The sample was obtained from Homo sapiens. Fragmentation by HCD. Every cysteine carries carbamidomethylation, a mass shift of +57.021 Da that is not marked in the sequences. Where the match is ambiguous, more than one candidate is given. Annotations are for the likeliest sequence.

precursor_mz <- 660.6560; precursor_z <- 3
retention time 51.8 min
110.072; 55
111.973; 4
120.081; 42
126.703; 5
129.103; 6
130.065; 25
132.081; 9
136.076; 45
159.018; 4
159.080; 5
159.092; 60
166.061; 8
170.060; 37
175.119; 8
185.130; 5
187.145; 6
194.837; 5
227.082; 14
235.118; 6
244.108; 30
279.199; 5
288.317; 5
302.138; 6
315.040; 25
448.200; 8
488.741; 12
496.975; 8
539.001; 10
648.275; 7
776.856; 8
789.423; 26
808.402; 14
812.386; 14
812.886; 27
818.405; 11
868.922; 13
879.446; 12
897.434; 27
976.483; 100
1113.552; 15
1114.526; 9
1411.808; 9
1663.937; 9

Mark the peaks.
y1 +R	175.119
y6	808.402
y7 +A	879.446
y8 +P	976.483
y8++	488.741
y9 +H	1113.552
y12++ +EFY	776.856
y13++ +A	812.386
y14++ +L	868.922
y15++ +G	897.434
b2 +WG	244.108
internal LA	185.130
internal HP	235.118
internal FYH	448.200
immonium H	110.072
immonium F	120.081
immonium Y	136.076
immonium W	159.092
y13++ 13C	812.886

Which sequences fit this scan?
WGLAEFYHPAQEYNVR, 99%

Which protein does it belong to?
Casein kinase II subunit alpha' (CSNK2A2, P19784), residues 177 to 192.

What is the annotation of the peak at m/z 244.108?
m/z 244.108 corresponds to b2, i.e. the first 2 residues (WG), charge 1+.

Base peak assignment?
m/z 976.483 is assigned as y8, that is, the last 8 residues (PAQEYNVR), charge 1+.